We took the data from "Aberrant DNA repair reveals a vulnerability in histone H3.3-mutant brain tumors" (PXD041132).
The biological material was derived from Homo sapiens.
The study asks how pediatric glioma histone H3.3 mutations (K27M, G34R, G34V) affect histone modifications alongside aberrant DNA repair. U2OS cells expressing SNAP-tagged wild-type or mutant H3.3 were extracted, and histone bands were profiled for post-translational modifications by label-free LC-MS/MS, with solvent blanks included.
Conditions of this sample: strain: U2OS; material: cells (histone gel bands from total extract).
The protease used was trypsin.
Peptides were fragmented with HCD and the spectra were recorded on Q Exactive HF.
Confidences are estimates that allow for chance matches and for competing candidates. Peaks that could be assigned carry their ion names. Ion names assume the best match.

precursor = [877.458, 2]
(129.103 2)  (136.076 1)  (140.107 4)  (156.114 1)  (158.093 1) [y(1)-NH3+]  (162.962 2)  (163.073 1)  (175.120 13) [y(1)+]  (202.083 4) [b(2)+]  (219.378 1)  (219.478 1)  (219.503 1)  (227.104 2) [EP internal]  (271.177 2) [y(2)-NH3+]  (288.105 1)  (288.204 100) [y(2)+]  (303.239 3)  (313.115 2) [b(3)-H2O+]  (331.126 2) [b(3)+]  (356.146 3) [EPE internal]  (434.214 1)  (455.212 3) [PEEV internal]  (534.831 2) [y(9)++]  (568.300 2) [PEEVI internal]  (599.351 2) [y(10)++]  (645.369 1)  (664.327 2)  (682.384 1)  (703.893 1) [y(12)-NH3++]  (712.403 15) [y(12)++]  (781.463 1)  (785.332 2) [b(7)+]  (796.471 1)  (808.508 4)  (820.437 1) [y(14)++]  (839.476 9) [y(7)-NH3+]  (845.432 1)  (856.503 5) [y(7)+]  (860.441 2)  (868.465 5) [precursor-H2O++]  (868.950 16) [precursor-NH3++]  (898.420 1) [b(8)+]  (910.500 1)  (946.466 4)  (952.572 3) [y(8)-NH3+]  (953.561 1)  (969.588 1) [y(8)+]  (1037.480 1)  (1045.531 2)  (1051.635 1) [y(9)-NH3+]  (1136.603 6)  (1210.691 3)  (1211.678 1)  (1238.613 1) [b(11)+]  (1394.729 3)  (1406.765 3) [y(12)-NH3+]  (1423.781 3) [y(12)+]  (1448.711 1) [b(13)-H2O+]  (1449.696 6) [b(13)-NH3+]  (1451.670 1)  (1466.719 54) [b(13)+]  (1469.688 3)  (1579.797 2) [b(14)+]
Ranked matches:
1. NSEPEEVIPSRLDIR (confidence 0.99)
Formula: C74H124N22O27
Explained intensity: 82%
Bond coverage: 10 of 14
From protein: Tyrosine--tRNA ligase, cytoplasmic (YARS1, P54577)
Neutral mass: 1752.901 Da
Order taken from the database: P4-E5, P9-R11, L12-D13